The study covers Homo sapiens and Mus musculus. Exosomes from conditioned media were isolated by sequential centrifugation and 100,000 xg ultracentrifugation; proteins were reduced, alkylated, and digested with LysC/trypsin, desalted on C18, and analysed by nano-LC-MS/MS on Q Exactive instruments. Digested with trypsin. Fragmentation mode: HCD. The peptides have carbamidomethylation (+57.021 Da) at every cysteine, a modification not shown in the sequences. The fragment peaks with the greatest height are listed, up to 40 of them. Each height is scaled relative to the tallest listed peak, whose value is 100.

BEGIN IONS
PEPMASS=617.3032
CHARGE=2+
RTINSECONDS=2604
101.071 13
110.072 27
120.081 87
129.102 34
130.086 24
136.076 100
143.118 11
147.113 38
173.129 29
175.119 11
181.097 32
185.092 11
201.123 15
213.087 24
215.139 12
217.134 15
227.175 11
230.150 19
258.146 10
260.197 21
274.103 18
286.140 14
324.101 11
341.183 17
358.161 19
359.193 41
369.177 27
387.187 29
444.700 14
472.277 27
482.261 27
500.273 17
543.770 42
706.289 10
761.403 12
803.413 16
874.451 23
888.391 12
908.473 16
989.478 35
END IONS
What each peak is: 147.113 is y1, 260.197 is y2, 803.413 is y7, 874.451 is y8, 989.478 is y9, 543.770 is y10^2, 129.102 is y1-H2O, 130.086 is y1-NH3, 217.134 is a2, 358.161 is internal DEL, 120.081 is immonium F
Shortlist: {"FPDAGEDELLK": "very strong, 99%"}
Modified residues: none
Molecular formula: C55H84N12O20
Backbone bonds with an ion: 6 of 10
Neutral mass: 1232.592 Da